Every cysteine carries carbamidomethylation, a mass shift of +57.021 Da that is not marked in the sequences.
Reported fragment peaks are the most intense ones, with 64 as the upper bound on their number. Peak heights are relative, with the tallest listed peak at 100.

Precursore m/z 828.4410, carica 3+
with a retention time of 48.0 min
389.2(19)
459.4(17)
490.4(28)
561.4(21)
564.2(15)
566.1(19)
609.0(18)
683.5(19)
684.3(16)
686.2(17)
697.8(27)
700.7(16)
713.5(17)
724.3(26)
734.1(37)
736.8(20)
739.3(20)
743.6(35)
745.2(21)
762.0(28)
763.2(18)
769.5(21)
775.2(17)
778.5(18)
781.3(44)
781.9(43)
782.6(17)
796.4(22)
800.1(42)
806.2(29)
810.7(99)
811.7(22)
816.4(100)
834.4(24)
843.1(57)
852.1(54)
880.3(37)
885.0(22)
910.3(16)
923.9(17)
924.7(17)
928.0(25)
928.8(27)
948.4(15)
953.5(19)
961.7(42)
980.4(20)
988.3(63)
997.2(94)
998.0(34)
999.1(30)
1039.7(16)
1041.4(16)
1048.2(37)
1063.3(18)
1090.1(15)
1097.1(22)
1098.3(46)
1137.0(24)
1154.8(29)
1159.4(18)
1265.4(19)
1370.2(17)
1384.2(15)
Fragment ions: 389.2 [y3]; 490.4 [y4]; 561.4 [y5]; 724.3 [y6]; 781.3 [y7]; 743.6 [y13++]; 800.1 [y14++]; 778.5 [b15++]; 852.1 [b16++]; 880.3 [b17++]; 961.7 [b18++]; 997.2 [b19++]; 1048.2 [b20++]; 1098.3 [b21++]; 1041.4 [y9-H2O]; 769.5 [b15-H2O++]; 843.1 [b16-H2O++ or y15++]
Candidates:
#1 GNAQIVKSSIPLSEMFGYATTLR (99%)
Mods: none
Elemental formula: C110H179N29O34S
Backbone bonds with an ion: 9 of 22
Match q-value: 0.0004
From protein: Elongation factor G (fusA, A0A2T5IP98)
Location: 637-659
Taxon: Trichococcus patagoniensis

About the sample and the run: The sample analysed here came from Trichococcus patagoniensis. Conditions of this sample: strain: DSM 18806T; material: cells; treatment: growth at 0 °C; extract: French press lysate, in-gel tryptic digest; fraction: gel slice b. Enzyme used for proteolysis: trypsin. Acquisition: CID on LTQ Orbitrap. Fragment m/z values are accurate only to about 0.5.